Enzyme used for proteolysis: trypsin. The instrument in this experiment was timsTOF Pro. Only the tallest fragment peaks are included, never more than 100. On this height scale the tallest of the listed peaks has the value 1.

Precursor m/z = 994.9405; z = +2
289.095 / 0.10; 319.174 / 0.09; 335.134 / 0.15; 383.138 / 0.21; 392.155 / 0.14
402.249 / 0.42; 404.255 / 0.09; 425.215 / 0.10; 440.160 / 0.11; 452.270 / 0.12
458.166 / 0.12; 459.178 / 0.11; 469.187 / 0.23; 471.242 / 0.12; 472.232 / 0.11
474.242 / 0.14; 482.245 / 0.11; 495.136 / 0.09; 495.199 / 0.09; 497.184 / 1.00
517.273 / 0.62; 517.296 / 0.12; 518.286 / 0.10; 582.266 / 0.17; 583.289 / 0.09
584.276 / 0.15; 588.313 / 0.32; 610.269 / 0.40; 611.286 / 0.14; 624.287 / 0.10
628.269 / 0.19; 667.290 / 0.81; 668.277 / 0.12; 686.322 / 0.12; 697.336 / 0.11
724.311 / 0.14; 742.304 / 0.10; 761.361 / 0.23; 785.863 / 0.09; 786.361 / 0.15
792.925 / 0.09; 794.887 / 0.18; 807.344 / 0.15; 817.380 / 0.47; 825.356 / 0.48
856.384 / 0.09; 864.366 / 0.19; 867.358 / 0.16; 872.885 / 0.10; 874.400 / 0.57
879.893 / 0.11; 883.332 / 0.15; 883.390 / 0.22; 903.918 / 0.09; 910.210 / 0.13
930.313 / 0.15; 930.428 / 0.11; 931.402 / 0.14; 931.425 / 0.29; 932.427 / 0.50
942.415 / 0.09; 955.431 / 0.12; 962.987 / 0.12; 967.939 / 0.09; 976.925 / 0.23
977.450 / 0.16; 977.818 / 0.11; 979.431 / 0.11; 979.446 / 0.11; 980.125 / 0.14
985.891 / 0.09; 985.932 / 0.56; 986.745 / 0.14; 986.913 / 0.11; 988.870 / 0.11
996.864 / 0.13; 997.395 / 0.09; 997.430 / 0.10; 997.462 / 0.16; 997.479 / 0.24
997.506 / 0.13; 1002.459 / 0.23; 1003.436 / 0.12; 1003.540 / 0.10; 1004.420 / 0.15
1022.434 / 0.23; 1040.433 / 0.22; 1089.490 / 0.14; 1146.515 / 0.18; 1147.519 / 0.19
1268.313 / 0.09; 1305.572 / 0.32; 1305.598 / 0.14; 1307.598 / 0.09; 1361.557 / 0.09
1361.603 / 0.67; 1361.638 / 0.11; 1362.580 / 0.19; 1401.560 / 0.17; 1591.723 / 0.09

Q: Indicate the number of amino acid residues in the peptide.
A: The peptide has 23 residues.

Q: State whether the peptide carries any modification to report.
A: Yes. Reportable: propionamide on C3 and deamidation on N19.

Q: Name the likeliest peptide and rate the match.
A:
1. EPC(pam)GGLGGTGSAGGGGDAN(deam)GGLR 0.98

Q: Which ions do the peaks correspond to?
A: 289.095 = C(pam)GG internal | 383.138 = b3-H2O | 402.249 = y4 | 440.160 = b4-H2O | 458.166 = b4 | 497.184 = b5-H2O | 517.273 = y5 | 588.313 = y6 | 610.269 = b6-H2O | 624.287 = y15²⁺ | 628.269 = b6 | 667.290 = b7-H2O | 724.311 = b8-H2O | 785.863 = y20-H2O²⁺ | 786.361 = y20-NH3²⁺ | 817.380 = y9 | 825.356 = b9-H2O | 856.384 = y10-H2O | 872.885 = y21-H2O²⁺ | 874.400 = y10 | 930.428 = y22²⁺ | 931.425 = y11 | 985.932 = precursor-H2O²⁺ | 1002.459 = y12 | 1040.433 = b12-H2O | 1089.490 = y13 | 1146.515 = y14 | 1147.519 = y14 M+1 | 1361.603 = y17 | 1401.560 = b17

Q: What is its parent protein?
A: Hyaluronan and proteoglycan link protein 4 (HAPLN4, Q86UW8), residues 228 to 250.